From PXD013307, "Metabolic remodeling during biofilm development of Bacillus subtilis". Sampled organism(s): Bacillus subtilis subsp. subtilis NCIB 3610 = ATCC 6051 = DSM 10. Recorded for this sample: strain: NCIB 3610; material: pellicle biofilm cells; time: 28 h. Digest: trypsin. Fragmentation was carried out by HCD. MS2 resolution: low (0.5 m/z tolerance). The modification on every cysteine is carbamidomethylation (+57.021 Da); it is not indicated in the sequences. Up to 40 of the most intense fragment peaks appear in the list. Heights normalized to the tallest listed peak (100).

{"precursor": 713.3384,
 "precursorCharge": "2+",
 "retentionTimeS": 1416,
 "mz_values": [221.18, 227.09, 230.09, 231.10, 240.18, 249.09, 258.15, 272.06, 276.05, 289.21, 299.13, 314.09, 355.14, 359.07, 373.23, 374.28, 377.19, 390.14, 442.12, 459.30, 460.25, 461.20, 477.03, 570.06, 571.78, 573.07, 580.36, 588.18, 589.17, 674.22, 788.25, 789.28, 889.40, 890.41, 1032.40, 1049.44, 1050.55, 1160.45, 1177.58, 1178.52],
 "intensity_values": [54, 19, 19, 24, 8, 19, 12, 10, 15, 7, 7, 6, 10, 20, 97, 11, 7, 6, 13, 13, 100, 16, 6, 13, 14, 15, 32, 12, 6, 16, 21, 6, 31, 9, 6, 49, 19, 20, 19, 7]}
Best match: FTQCTNTISPEK
Reliability: confident, 99%
Chemical formula: C60H96N16O22S
Precursor error: +1.2 ppm
Explained intensity: 81%
Bonds covered: 9 of 11
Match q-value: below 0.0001
Species: Bacillus subtilis
Order taken from the database: F1-T2, E11-K12
What each peak is:
a2: 221.18
b2-H2O: 231.10
b2: 249.09
y2-H2O: 258.15
y2: 276.05
y3-H2O: 355.14
b3-H2O: 359.07
y3: 373.23
y3 M+1: 374.28
b3: 377.19
y4-H2O: 442.12
y4: 460.25
y4 M+1: 461.20
y5: 573.07
y10-H2O^2: 580.36
y6: 674.22
y7: 788.25
y7 M+1: 789.28
y8: 889.40
y8 M+1: 890.41
y9-NH3: 1032.40
y9: 1049.44
y9 M+1: 1050.55
y10-NH3: 1160.45
y10: 1177.58
y10 M+1: 1178.52